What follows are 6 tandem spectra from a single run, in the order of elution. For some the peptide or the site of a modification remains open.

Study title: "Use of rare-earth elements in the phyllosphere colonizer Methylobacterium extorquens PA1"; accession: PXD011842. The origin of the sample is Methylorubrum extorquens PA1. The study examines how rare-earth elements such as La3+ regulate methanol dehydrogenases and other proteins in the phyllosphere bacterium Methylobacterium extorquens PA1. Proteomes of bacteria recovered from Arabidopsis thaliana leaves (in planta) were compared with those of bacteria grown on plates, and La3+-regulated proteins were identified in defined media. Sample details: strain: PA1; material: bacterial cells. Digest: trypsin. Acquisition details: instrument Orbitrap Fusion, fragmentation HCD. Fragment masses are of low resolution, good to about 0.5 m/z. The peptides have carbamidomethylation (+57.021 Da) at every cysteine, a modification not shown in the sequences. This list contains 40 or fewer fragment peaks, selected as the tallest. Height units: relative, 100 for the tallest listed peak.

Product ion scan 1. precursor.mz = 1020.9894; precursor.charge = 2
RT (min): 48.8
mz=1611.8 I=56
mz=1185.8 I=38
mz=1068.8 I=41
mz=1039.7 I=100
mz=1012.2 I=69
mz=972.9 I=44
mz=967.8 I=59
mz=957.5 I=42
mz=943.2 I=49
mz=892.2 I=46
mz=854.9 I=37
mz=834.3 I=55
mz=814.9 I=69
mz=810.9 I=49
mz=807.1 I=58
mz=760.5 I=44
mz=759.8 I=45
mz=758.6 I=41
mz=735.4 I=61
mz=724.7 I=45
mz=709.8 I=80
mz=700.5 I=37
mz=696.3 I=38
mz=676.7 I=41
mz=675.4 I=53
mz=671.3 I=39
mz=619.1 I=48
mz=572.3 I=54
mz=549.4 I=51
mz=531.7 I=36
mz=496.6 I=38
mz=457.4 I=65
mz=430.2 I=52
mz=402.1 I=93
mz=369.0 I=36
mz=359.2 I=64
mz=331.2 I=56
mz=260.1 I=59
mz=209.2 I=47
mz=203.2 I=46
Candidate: AGMVAPDETTYAYVN(deam)GRPK
Est. probability: 95%
PTMs: deamidation on N15
Calculated mass: 2039.9622 Da
Mass error: +1.0 ppm
Share of listed intensity explained: 28%
Protein: 3-isopropylmalate dehydratase large subunit (leuC, B7KRK4)
Measured neutral mass: 2039.964 Da
Order not shown by the fragments: A1-M3, P6-D7, E8-T10, Y11-Y13, G16-K19
Peak labels:
1012.2 precursor-H2O²⁺
457.4 y4
359.2 b4
260.1 b3
331.2 a4
1611.8 y14
572.3 y5
430.2 b5
1068.8 y9
671.3 y6
700.5 y12²⁺

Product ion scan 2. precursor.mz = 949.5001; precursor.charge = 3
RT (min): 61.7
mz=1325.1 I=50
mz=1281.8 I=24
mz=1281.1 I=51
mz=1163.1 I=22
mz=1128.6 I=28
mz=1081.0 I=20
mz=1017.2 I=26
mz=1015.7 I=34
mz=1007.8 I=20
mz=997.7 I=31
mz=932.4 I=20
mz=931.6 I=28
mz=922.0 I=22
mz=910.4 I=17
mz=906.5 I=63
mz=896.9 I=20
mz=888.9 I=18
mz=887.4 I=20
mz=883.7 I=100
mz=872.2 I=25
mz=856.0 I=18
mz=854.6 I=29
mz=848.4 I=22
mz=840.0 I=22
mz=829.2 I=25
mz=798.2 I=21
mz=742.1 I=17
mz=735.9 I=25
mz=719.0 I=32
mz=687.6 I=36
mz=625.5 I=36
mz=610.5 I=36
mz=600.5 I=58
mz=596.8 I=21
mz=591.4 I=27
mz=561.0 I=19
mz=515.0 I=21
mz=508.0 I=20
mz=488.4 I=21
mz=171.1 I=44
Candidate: VVSPDTFERPIYAGN(deam)AIQTVQAGAGKR
Est. probability: 80%
Measured neutral mass: 2845.478 Da
Peak labels:
883.7 y25³⁺
600.5 y12²⁺
1281.1 y24²⁺
1325.1 y25²⁺
171.1 a2
687.6 y7
1015.7 y10
854.6 y24³⁺
1128.6 b10 or y11
488.4 y5
1081.0 b20²⁺
887.4 y9

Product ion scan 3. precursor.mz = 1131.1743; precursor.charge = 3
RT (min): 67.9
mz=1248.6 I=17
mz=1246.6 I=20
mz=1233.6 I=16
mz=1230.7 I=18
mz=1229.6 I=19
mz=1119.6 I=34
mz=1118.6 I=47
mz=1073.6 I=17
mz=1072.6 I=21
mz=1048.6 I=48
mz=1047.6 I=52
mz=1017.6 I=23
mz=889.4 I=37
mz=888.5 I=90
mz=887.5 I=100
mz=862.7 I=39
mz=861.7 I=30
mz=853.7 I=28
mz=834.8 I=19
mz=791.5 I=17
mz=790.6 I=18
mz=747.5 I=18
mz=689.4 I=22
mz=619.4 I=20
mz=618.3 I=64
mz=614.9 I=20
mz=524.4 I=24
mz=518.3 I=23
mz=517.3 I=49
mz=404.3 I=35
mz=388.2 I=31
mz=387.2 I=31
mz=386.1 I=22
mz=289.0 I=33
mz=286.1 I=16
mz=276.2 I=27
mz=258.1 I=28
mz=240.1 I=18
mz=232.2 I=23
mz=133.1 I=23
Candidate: VAAGPTNFM(ox)QSECVSCGACVQACPTATLQEK picked at isotope +3
Est. probability: 85%
Lower-ranked matches: VAAGPTN(deam)FM(ox)QSECVSCGACVQACPTATLQEK picked at isotope +2 [5%]
The 1 Da shift has two readings: isotope or deamidation.
PTMs: oxidation on M9
Calculated mass: 3387.4662 Da
Share of listed intensity explained: 48%
Protein: Formate dehydrogenase subunit alpha (BK022_05315, A0A1S1P3A3)
Measured neutral mass: 3390.501 Da (M+3 peak)
Order not shown by the fragments: V1-V20, E30-K31
Peak labels (best match):
887.5 y8
618.3 y5
1047.6 y9
517.3 y4
1118.6 y10
404.3 y3
1119.6 y10 13C
258.1 y2-H2O
276.2 y2
524.4 y9²⁺
689.4 y6
619.4 y5 13C
1246.6 y11
1229.6 y11-NH3
790.6 y7
1230.7 y11-NH3 13C
1233.6 y22-H2O²⁺

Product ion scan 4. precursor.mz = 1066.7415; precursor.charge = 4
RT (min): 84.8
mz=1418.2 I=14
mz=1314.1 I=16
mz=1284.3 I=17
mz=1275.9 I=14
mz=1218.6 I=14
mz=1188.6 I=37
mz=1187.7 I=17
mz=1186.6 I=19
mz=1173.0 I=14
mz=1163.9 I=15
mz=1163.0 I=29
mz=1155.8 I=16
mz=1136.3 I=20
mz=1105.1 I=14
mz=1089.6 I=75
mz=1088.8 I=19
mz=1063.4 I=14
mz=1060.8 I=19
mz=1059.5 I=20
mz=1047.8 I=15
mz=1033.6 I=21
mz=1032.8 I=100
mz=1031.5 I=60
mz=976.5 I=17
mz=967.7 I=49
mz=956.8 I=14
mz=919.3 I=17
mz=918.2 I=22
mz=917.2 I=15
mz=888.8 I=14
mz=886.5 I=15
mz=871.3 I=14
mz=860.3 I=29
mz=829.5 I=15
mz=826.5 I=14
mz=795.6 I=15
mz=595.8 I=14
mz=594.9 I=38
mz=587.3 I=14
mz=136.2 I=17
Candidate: GRFVTGAYDEEFGVKDVTWLTPTGTEMSPENWNDGNSR picked at isotope +1
Est. probability: 60%
Measured neutral mass: 4262.937 Da (M+1 peak)
Peak labels:
967.7 b9
594.9 y10²⁺
1188.6 y10
1136.3 b20²⁺
1186.6 b21²⁺
136.2 imm. Y
1314.1 b24²⁺
886.5 b16²⁺

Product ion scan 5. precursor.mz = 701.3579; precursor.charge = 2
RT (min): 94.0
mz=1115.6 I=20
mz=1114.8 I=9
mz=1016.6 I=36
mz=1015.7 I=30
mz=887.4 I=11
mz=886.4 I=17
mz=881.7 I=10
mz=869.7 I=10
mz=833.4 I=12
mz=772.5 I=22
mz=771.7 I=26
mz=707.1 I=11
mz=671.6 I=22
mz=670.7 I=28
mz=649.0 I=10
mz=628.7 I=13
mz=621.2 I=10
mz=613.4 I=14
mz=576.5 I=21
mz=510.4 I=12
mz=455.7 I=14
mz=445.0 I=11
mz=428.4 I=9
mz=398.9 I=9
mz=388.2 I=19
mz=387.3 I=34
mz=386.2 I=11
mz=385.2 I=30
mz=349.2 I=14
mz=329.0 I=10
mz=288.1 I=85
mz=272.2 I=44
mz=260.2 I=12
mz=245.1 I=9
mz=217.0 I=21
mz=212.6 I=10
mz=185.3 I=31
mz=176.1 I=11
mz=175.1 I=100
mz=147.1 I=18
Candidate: (carb)-MIVEDTGLDIPR
Est. probability: 85%
PTMs: carbamylation on the N-terminus
Calculated mass: 1400.6970 Da
Mass error: +3.1 ppm
Share of listed intensity explained: 52%
Measured neutral mass: 1400.701 Da
Order not shown by the fragments: M1-I2, T6-D9, P11-R12
Peak labels:
175.1 b1 or y1
288.1 b2
272.2 y2
387.3 b3
1015.7 y9
385.2 y3
771.7 y7
147.1 a1
886.4 y8
613.4 y5 or b5-H2O
260.2 a2
887.4 y8 13C
386.2 y3 13C
1114.8 y10

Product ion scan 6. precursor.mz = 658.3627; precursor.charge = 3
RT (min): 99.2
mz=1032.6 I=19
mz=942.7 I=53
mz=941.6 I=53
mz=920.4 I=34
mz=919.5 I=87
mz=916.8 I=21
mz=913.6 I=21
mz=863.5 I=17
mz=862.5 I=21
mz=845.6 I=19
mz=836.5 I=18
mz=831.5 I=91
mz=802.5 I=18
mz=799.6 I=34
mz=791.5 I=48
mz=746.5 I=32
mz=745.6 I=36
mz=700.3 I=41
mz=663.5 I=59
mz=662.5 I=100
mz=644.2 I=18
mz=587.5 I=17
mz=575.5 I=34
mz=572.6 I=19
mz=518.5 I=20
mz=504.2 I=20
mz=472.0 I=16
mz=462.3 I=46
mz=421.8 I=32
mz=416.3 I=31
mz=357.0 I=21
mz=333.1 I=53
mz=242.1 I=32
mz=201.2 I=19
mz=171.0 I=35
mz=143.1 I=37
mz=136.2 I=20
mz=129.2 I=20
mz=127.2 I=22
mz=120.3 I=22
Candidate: (carb)-VVLKDFPVLGAESLEASR
Est. probability: 80%
Measured neutral mass: 1972.066 Da
Peak labels:
662.5 y6
919.5 y9
333.1 y3
941.6 b8
791.5 y7
462.3 y4
700.3 b13²⁺
143.1 b1
745.6 b6
575.5 y5
920.4 y9 13C
421.8 b7²⁺
242.1 b2
120.3 imm. F
913.6 a8
862.5 y8
1032.6 y10